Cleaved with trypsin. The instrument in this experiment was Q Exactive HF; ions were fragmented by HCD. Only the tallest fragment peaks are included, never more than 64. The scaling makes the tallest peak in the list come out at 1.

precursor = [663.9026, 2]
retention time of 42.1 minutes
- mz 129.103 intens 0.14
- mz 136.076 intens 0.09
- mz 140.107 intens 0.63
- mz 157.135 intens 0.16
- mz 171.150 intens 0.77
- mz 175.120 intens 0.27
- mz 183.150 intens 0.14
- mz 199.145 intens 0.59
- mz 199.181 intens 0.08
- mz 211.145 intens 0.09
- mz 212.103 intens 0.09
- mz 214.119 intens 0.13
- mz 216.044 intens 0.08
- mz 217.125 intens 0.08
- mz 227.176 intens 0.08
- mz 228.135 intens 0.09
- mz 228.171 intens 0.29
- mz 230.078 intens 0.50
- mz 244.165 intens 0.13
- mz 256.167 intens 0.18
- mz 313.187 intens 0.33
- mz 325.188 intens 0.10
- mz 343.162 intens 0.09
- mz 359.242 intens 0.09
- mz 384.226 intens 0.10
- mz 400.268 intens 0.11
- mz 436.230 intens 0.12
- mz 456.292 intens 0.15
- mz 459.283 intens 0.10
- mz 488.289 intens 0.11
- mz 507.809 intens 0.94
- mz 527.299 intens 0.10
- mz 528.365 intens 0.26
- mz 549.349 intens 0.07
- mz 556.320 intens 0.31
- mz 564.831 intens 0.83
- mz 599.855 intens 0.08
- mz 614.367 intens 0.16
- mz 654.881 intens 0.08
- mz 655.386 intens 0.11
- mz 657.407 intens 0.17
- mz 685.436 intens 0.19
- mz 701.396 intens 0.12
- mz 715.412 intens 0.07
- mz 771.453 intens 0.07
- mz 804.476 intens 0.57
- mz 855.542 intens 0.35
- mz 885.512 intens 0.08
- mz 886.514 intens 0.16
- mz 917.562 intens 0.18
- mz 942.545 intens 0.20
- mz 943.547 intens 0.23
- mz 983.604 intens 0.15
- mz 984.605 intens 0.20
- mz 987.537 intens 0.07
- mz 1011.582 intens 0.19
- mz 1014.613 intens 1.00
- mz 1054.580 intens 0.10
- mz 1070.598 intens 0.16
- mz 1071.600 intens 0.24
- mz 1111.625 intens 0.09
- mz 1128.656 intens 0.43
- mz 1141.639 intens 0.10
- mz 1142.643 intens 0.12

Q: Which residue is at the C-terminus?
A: Lysine (K).

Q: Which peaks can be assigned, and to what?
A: 244.165 [y2 +PK] | 400.268 [y3 +R] | 528.365 [y4 +K] | 657.407 [y5 +E] | 804.476 [y6 +F] | 917.562 [y7 +L] | 459.283 [y7^2] | 1014.613 [y8 +P] | 507.809 [y8^2] | 1128.656 [y9 +N] | 564.831 [y9^2] | 614.367 [y10^2 +V] | 199.145 [b2 +VV] | 313.187 [b3 +N] | 129.103 [y1-H2O] | 1111.625 [y9-NH3] | 556.320 [y9-NH3^2] | 171.150 [a2] | 655.386 [prec-NH3^2] | 183.150 [PL-CO internal] | 211.145 [PL internal] | 212.103 [NP internal] | 214.119 [VN internal] | 325.188 [NPL internal] | 771.453 [PLFEKR internal]

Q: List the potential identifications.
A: {"VVNPLFEKRPK": "fairly confident"}

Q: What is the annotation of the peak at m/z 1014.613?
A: m/z 1014.613 is assigned as y8, that is, the last 8 residues (PLFEKRPK), charge 1+.

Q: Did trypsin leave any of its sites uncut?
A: Yes, 1; the enzyme did not cut after K8.

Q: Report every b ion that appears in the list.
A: b2 and b3.